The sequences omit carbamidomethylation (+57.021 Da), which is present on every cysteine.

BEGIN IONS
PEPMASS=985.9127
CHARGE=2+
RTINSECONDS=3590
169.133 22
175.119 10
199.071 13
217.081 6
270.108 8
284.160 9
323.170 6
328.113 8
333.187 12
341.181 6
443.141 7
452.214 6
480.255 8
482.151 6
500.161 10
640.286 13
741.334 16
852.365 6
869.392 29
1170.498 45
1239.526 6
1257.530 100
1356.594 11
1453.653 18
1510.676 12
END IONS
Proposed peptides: {"ESEDGPVSWDQTCFSAR": 0.99}
Formula: C82H119N23O32S | Cleavages seen: 12 of 16 | Organism: Homo sapiens | Measured neutral mass: 1969.811 Da | Order not shown by the fragments: E1-S2, E3-D4, W9-D10, S15-A16
Matched peaks:
175.12,y1
333.19,y3
480.26,y4
640.29,y5
741.33,y6
869.39,y7
1170.50,y9
1257.53,y10
1356.59,y11
1453.65,y12
1510.68,y13
217.08,b2
852.37,y7-NH3
1239.53,y10-H2O
199.07,b2-H2O
328.11,b3-H2O
443.14,b4-H2O
500.16,b5-H2O
270.11,internal-DGP
284.16,internal-PVS
341.18,internal-GPVS

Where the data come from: Sampled organism(s): Homo sapiens. Recorded for this sample: clinical group: histologically normal; time: adult; material: retina; extract: basic reversed-phase peptide fractionation; method: basic reversed-phase fractionation, LTQ Orbitrap Elite; fraction: 03. Enzyme used for proteolysis: trypsin. Fragmentation | HCD.